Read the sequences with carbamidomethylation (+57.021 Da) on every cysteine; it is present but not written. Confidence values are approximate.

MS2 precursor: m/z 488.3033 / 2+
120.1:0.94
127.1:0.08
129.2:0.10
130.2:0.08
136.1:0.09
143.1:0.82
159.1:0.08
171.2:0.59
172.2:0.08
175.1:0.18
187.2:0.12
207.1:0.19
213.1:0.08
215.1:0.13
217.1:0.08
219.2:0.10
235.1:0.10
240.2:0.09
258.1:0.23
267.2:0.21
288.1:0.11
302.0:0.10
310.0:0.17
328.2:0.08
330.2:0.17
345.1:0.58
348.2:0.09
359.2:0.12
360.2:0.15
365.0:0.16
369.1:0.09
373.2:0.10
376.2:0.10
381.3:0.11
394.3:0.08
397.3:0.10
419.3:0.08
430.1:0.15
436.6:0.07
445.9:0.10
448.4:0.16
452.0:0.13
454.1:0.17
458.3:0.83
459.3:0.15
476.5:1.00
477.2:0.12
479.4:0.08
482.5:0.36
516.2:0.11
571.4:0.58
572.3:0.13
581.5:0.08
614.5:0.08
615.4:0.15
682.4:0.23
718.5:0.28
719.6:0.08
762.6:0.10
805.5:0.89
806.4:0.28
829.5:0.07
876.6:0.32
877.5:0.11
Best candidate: VASFLLGLR 99%
Error: +0.8 ppm; Share of listed intensity explained: 55%; Backbone bonds with an ion: 8 of 8
Peaks accounted for:
120.1:0.94 "imm. F"
127.1:0.08 "?"
129.2:0.10 "?"
130.2:0.08 "?"
136.1:0.09 "?"
143.1:0.82 "a2"
159.1:0.08 "?"
171.2:0.59 "b2"
172.2:0.08 "?"
175.1:0.18 "y1"
187.2:0.12 "?"
207.1:0.19 "?"
213.1:0.08 "?"
215.1:0.13 "?"
217.1:0.08 "?"
219.2:0.10 "?"
235.1:0.10 "?"
240.2:0.09 "b3-H2O"
258.1:0.23 "b3"
267.2:0.21 "?"
288.1:0.11 "y2"
302.0:0.10 "?"
310.0:0.17 "?"
328.2:0.08 "y3-NH3"
330.2:0.17 "?"
345.1:0.58 "y3"
348.2:0.09 "?"
359.2:0.12 "?"
360.2:0.15 "?"
365.0:0.16 "?"
369.1:0.09 "?"
373.2:0.10 "?"
376.2:0.10 "?"
381.3:0.11 "?"
394.3:0.08 "y7-H2O++"
397.3:0.10 "?"
419.3:0.08 "?"
430.1:0.15 "?"
436.6:0.07 "?"
445.9:0.10 "?"
448.4:0.16 "?"
452.0:0.13 "?"
454.1:0.17 "?"
458.3:0.83 "y4"
459.3:0.15 "y4 13C"
476.5:1.00 "?"
477.2:0.12 "?"
479.4:0.08 "p-H2O++"
482.5:0.36 "?"
516.2:0.11 "?"
571.4:0.58 "y5"
572.3:0.13 "y5 13C"
581.5:0.08 "?"
614.5:0.08 "?"
615.4:0.15 "?"
682.4:0.23 "?"
718.5:0.28 "y6"
719.6:0.08 "y6 13C"
762.6:0.10 "?"
805.5:0.89 "y7"
806.4:0.28 "y7 13C"
829.5:0.07 "?"
876.6:0.32 "y8"
877.5:0.11 "y8 13C"

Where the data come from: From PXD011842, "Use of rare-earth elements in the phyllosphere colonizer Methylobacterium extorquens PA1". The sample was obtained from Methylorubrum extorquens PA1. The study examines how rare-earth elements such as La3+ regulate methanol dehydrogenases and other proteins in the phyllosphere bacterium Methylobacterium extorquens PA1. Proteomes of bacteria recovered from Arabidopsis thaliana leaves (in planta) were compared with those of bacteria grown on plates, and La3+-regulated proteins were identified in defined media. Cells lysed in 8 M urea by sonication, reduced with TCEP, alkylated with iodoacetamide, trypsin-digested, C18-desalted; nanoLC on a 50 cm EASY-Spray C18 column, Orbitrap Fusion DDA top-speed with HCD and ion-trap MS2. Experimental condition: strain: PA1; material: bacterial cells; setting: in planta (Arabidopsis thaliana phyllosphere). Digestion enzyme: trypsin. Run on Orbitrap Fusion, fragmented with HCD. Fragments were measured at unit resolution, so match them within 0.5 m/z.